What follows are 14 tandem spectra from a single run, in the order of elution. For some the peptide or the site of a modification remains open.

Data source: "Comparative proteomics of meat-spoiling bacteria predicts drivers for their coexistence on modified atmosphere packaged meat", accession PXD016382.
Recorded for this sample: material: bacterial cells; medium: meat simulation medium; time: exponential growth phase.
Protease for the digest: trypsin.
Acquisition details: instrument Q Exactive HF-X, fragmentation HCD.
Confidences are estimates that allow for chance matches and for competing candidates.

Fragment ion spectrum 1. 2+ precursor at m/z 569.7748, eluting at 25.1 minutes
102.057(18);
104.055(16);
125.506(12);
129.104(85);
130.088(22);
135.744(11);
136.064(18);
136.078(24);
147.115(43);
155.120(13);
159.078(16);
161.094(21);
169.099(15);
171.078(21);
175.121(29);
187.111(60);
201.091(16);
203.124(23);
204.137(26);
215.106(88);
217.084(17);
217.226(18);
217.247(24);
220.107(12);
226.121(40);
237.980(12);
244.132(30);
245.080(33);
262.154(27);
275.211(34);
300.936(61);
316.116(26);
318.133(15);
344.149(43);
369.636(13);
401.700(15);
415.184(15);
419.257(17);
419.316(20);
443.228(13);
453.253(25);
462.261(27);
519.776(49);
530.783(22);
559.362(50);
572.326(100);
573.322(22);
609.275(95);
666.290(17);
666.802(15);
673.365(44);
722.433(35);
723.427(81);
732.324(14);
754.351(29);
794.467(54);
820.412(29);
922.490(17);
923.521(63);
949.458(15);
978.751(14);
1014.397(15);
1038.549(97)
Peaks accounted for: y1+ 175.121, y2+ 262.154, y5+ 572.326, y6+ 673.365, y7+ 820.412, y8+ 949.458, b3+ 318.133, y7-H2O++ 401.700, b2-H2O+ 171.078, a2+ 161.094, imm E 102.057, imm M 104.055
First choice: TSEM[Oxidation]TPNVSR at M+1 (confidence 0.99)
Modifications: oxidation on M4 | Bond coverage: 6 of 9 | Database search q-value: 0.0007

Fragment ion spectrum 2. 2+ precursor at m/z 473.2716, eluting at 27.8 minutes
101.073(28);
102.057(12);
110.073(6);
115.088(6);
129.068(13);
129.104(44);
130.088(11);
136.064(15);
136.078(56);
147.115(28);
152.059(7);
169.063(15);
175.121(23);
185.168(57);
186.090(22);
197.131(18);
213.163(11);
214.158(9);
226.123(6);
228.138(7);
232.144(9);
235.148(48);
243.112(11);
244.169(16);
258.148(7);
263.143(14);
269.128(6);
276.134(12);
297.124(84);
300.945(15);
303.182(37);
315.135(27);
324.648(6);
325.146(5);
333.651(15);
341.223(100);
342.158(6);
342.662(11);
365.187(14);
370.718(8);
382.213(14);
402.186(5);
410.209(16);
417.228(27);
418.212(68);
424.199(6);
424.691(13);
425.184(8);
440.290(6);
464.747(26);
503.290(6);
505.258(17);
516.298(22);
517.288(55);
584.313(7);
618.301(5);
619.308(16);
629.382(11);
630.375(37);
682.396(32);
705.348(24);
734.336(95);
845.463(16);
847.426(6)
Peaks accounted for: y1+ 147.115, y2+ 244.169, y3+ 341.223, y4+ 440.290, y6+ 682.396, y7+ 845.463, b2+ 263.143, y1-H2O+ 129.104, y1-NH3+ 130.088, a2+ 235.148, imm Q 101.073, imm Y 136.078
First choice: VYNQVPPK at M+1 (confidence 0.99)
Modifications: none | Bond coverage: 6 of 7 | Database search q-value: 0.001

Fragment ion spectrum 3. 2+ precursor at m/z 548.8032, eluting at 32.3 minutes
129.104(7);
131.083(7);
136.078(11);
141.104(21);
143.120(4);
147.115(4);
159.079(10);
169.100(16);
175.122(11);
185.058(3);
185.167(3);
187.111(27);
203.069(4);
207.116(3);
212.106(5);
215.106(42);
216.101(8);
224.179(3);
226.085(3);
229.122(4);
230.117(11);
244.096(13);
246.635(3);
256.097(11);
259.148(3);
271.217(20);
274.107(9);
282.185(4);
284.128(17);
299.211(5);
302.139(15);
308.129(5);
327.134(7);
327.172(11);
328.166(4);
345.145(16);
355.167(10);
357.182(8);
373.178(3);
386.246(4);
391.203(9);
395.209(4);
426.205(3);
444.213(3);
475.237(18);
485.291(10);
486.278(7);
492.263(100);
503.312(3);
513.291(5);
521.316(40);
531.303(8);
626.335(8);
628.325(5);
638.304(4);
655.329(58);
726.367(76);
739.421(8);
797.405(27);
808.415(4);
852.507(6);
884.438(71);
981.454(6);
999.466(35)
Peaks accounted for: y1+ 147.115, y6+ 626.335, y7+ 739.421, y8+ 852.507, b2+ 244.096, b3+ 357.182, y1-H2O+ 129.104, y3-H2O+ 299.211, b2-H2O+ 226.085, a2+ 216.101
First choice: NELLGDHAVK at M+1 (confidence 0.35); something else (confidence 0.65)

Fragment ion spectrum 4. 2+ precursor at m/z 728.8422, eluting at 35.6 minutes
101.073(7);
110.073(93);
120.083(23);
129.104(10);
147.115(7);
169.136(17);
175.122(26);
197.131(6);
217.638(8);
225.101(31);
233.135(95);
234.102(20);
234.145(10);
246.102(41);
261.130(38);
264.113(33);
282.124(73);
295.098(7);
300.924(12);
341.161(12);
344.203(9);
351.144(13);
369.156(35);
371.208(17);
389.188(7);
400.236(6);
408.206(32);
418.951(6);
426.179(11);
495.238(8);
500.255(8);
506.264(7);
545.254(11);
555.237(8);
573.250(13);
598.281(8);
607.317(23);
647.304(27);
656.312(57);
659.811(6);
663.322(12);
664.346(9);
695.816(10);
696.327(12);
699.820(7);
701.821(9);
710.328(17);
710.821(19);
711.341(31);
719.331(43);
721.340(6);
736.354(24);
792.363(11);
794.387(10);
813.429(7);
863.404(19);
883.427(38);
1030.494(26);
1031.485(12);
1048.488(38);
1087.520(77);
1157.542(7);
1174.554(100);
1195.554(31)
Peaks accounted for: y1+ 175.122, y4+ 506.264, y5+ 607.317, y6+ 736.354, y7+ 883.427, y8+ 1030.494, y9+ 1087.520, y10+ 1174.554, y11++ 656.312, b3+ 282.124, b4+ 369.156, b5+ 426.179, b6+ 573.250, y11-H2O++ 647.304, b3-H2O+ 264.113, b4-H2O+ 351.144, b6-H2O+ 555.237, a4+ 341.161, a6+ 545.254, parent-H2O++ 719.331, SH internal 225.101, imm H 110.073, imm F 120.083
First choice: GSHSGFFETTTER at M+1 (confidence 0.99)
Modifications: none | Bond coverage: 9 of 12 | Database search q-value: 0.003

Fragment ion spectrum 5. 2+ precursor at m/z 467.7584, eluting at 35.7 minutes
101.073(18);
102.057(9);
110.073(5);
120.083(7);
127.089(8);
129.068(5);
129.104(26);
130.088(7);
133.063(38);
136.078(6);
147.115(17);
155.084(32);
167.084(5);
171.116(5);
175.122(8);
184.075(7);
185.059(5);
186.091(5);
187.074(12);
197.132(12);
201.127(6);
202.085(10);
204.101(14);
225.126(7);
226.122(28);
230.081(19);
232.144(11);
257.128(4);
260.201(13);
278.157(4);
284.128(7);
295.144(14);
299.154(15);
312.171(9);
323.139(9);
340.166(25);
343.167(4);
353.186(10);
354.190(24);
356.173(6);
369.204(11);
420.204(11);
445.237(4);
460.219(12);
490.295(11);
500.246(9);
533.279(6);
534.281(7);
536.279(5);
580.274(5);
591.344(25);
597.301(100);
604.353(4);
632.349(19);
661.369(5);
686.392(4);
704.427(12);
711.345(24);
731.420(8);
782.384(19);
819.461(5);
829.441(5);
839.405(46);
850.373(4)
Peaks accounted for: y1+ 147.115, y2+ 260.201, y4+ 490.295, y5+ 591.344, y6+ 704.427, y7+ 819.461, b2+ 230.081, b3+ 343.167, y1-H2O+ 129.104, y1-NH3+ 130.088, a2+ 202.085, imm E 102.057
First choice: NDLTTEIK at M+1 (confidence 0.90)
Modifications: none | Bond coverage: 6 of 7 | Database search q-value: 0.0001

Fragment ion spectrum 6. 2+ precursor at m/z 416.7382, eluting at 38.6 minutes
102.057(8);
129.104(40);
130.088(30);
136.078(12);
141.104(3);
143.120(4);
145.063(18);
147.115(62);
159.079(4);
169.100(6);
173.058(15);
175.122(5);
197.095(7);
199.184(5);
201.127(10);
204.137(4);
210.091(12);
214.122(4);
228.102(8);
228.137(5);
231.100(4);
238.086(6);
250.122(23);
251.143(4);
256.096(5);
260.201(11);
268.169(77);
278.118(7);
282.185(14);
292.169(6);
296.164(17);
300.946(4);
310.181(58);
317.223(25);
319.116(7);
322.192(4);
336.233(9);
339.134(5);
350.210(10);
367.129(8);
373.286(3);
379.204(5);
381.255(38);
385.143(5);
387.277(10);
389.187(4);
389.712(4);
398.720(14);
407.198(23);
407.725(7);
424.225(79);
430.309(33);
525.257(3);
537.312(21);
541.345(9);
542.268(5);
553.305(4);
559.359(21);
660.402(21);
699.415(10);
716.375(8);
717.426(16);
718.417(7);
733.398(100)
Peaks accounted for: y1+ 147.115, y2+ 310.181, y3+ 424.225, y4+ 537.312, y6+ 733.398, b2+ 197.095, b3+ 296.164, y1-H2O+ 129.104, y1-NH3+ 130.088, y2-H2O+ 292.169, y3-NH3+ 407.198, y6-NH3+ 716.375, a2+ 169.100, a3+ 268.169, LN internal 228.137, NY-CO internal 250.122, NY internal 278.118, imm Y 136.078
First choice: VN[Ammonia-loss]VLNYK (confidence 0.70); something else (confidence 0.30)

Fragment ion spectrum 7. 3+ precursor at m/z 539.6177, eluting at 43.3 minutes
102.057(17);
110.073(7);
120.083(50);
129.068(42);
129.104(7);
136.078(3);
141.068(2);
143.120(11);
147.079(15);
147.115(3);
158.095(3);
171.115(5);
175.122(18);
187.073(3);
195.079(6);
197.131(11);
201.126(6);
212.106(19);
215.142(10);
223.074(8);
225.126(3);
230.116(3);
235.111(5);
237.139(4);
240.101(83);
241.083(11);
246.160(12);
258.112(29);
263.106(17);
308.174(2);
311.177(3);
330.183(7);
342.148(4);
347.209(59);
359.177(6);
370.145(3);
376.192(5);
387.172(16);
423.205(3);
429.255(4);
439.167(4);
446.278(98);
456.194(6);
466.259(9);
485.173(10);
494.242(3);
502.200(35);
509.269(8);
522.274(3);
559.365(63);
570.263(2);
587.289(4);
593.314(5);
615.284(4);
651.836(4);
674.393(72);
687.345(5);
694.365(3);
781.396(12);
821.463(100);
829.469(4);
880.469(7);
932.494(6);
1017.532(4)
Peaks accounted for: y1+ 175.122, y5+ 593.314, y6+ 694.365, y7+ 781.396, y8+ 880.469, y9+ 1017.532, y9++ 509.269, y12++ 651.836, y1-NH3+ 158.095, b2-H2O+ 225.126, a1+ 102.057, a2+ 215.142, imm H 110.073
First choice: ELADAVHVSTSTVMR at M+1 (confidence 0.90)
Modifications: none | Bond coverage: 7 of 14 | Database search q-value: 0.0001 | Species: Brochothrix thermosphacta

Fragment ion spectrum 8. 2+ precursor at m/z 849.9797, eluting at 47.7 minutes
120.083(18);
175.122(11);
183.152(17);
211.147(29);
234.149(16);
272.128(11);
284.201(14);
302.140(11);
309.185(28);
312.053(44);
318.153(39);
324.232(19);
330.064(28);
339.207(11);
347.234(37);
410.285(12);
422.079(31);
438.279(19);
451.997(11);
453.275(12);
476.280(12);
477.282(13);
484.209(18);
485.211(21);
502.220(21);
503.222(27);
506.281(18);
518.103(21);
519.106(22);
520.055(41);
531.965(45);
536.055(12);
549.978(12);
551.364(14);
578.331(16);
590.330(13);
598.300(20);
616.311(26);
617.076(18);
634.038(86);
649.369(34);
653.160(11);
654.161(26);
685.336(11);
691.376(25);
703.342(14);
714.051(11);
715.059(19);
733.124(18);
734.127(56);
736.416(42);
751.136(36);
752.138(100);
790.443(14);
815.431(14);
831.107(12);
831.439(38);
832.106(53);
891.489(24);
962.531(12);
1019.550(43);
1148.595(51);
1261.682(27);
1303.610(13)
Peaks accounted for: y6+ 691.376, y7+ 790.443, y8+ 891.489, y9+ 962.531, y10+ 1019.550, y11+ 1148.595, y12+ 1261.682, y14++ 736.416, b5+ 438.279, b6+ 551.364, a5+ 410.285
First choice: VGAPLIEGATVTGTVE[Carbamidomethyl]K (confidence 0.30); something else (confidence 0.70)

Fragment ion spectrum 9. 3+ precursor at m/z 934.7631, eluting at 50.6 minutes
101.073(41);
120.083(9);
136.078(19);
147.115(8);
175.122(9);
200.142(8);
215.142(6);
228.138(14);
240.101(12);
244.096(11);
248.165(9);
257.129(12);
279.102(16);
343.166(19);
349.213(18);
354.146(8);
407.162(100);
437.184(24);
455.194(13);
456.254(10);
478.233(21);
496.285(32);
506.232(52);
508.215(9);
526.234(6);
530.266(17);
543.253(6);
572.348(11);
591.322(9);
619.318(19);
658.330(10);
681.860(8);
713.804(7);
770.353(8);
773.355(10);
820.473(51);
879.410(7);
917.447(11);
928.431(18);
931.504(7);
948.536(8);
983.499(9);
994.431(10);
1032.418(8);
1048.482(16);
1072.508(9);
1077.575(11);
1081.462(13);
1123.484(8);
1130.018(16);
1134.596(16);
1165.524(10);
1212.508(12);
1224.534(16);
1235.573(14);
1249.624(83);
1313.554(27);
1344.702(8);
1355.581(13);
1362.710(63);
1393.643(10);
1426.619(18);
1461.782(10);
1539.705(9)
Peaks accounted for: y1+ 175.122, y7+ 879.410, y8+ 994.431, y9+ 1123.484, y10+ 1224.534, y11+ 1355.581, y12+ 1426.619, y12++ 713.804, y13+ 1539.705, y13++ 770.353, y18++ 1048.482, y19++ 1130.018, y20++ 1165.524, b2+ 257.129, b5+ 543.253, b2-NH3+ 240.101, b3-NH3+ 354.146, b4-NH3+ 455.194, b5-NH3+ 526.234, b9-H2O+ 1032.418, a1+ 101.073, parent-H2O+++ 928.431, NDI internal 343.166, imm Y 136.078
First choice: QQNTAYDNDIVIAMTEDDEATC[Carbamidomethyl]KR at M+1 (confidence 0.99)
Modifications: carbamidomethylation on C22 | Bond coverage: 12 of 23 | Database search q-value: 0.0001 | Species: Brochothrix thermosphacta

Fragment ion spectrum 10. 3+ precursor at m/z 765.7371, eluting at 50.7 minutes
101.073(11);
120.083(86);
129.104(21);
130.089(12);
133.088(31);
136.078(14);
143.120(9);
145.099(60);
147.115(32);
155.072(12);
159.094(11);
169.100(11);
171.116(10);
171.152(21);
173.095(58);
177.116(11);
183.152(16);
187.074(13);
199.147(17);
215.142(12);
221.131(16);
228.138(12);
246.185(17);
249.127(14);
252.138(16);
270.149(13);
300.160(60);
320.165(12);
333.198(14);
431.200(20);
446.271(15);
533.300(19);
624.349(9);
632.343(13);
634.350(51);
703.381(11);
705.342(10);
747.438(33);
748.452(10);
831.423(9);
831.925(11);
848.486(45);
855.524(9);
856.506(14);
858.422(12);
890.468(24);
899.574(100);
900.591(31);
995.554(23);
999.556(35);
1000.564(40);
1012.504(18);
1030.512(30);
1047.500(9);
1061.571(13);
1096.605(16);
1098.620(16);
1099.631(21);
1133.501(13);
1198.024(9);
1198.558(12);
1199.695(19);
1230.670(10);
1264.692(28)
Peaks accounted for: y1+ 147.115, y2+ 246.185, y4+ 446.271, y5+ 533.300, y6+ 634.350, y7+ 747.438, y8+ 848.486, y9+ 995.554, y10+ 1096.605, y12+ 1264.692, b2+ 173.095, b3+ 320.165, b10+ 1030.512, y1-H2O+ 129.104, y1-NH3+ 130.089, b10-H2O+ 1012.504, a2+ 145.099, PAT-H2O internal 252.138, PAT internal 270.149, AEV internal 300.160, imm F 120.083
First choice: TAFTNSGHTLPATFTLTSAEVK at M+1 (confidence 0.99)
Modifications: none | Bond coverage: 12 of 21 | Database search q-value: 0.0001

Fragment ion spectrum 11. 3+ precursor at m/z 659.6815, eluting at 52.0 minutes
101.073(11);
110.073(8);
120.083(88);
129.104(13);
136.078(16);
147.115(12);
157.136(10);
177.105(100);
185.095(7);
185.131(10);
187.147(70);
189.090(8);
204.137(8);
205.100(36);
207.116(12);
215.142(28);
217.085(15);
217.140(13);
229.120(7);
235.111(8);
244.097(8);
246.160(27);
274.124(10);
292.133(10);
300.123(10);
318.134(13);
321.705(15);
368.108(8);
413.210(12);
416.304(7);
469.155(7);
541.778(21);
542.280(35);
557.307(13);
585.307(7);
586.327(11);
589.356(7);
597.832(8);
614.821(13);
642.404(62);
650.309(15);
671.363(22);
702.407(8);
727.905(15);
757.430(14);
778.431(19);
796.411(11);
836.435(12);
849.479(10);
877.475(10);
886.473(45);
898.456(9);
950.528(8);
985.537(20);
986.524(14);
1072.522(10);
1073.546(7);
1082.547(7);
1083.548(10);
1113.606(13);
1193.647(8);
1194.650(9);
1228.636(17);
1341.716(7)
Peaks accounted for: y1+ 147.115, y3+ 416.304, y5+ 642.404, y5++ 321.705, y6+ 757.430, y7+ 886.473, y8+ 985.537, y10+ 1113.606, y10++ 557.307, y11+ 1228.636, y11++ 614.821, y12+ 1341.716, y12++ 671.363, y13++ 727.905, y14++ 778.431, b2+ 205.100, b3+ 292.133, y1-H2O+ 129.104, b3-H2O+ 274.124, a2+ 177.105, TL-CO internal 187.147, SE-CO internal 189.090, FS-CO internal 207.116, TL internal 215.142, SE internal 217.085, LD internal 229.120, FS internal 235.111, DGA internal 244.097, SET-H2O internal 300.123, SET internal 318.134, imm F 120.083
First choice: GFSETLLDGAVEDPELRK at M+1 (confidence 0.99)
Modifications: none | Bond coverage: 13 of 17 | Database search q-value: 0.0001 | Species: Brochothrix thermosphacta

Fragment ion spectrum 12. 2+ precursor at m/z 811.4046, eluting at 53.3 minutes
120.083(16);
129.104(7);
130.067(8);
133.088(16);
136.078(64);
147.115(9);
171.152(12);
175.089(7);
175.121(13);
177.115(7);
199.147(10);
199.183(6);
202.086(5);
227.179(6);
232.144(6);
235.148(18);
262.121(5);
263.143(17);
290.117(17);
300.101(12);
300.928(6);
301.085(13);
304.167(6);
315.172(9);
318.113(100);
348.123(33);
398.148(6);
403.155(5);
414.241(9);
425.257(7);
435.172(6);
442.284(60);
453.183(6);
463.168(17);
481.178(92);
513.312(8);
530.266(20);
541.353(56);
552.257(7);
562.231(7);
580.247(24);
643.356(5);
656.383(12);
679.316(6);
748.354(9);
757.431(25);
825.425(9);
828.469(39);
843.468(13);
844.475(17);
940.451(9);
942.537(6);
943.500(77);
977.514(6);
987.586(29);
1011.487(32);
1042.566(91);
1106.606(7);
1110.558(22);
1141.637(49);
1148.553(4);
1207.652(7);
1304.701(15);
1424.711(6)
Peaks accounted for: y1+ 175.121, y2+ 232.144, y4+ 442.284, y5+ 541.353, y6+ 656.383, y7+ 757.431, y8+ 828.469, y9+ 943.500, y10+ 1042.566, y11+ 1141.637, y12+ 1304.701, b2+ 318.113, b3+ 481.178, b4+ 580.247, b5+ 679.316, y4-NH3+ 425.257, b2-H2O+ 300.101, b3-H2O+ 463.168, a2+ 290.117, a3+ 453.183, a4+ 552.257, VV-CO internal 171.152, VV internal 199.147, YV-CO internal 235.148, YV internal 263.143, imm Y 136.078
First choice: DW[Oxidation]YVVDATDVPLGR (confidence 0.75); something else (confidence 0.25)

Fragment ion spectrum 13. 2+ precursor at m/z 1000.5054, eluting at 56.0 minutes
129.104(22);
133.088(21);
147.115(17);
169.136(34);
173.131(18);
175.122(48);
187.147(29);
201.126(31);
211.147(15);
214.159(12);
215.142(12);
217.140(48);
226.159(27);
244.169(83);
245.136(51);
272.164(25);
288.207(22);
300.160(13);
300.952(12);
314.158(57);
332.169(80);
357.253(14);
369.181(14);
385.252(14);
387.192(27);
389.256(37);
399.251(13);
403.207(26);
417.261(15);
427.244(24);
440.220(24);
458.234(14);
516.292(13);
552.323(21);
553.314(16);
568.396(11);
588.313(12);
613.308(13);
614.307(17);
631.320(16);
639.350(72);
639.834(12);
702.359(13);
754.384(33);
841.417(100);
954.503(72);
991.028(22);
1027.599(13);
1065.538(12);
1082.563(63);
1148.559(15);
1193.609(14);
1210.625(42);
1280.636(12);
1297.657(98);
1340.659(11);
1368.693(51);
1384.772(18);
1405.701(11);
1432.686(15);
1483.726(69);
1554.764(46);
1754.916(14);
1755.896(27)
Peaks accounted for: y1+ 175.122, y2+ 288.207, y3+ 389.256, y4+ 552.323, y5+ 639.350, y6+ 754.384, y7+ 841.417, y8+ 954.503, y9+ 1082.563, y10+ 1210.625, y11+ 1297.657, y12+ 1368.693, y13+ 1483.726, y14+ 1554.764, b2+ 245.136, b3+ 332.169, b5+ 516.292, b6+ 631.320, b7+ 702.359, y9-NH3+ 1065.538, y11-NH3+ 1280.636, b3-H2O+ 314.158, b4-H2O+ 427.244, b6-H2O+ 613.308, a2+ 217.140, SL-CO internal 173.131, TL-CO internal 187.147, SL internal 201.126, TL internal 215.142, SLA internal 272.164, LAD internal 300.160, SLAD internal 387.192, MSLA internal 403.207, b6-H2O+ isotope 614.307
First choice: LMSLADASQQLSDSYTLR at M+1 (confidence 0.99)
Modifications: none | Bond coverage: 16 of 17 | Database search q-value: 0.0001

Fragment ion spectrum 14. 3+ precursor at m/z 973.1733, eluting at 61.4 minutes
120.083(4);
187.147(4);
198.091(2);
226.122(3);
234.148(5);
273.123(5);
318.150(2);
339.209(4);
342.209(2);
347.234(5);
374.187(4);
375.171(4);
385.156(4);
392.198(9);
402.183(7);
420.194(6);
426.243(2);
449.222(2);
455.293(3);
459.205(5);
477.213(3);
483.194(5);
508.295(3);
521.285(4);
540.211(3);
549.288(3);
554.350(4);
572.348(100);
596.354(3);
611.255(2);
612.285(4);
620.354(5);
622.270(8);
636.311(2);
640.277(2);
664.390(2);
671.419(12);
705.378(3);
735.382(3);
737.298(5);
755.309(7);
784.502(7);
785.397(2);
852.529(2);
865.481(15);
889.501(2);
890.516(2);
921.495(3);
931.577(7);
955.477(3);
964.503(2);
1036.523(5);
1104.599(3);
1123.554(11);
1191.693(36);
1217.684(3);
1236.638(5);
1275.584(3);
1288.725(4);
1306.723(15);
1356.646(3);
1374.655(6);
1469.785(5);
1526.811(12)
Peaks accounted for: y4+ 508.295, y6+ 664.390, y9+ 921.495, y10+ 1036.523, y11+ 1123.554, y12+ 1236.638, b3+ 342.209, b4+ 455.293, b8+ 852.529
First choice: EVLLVANIGSPGDMEGVISN[Deamidated]GAEGVGLYR (confidence 0.90)
Modifications: deamidation on N20 | Bond coverage: 9 of 28 | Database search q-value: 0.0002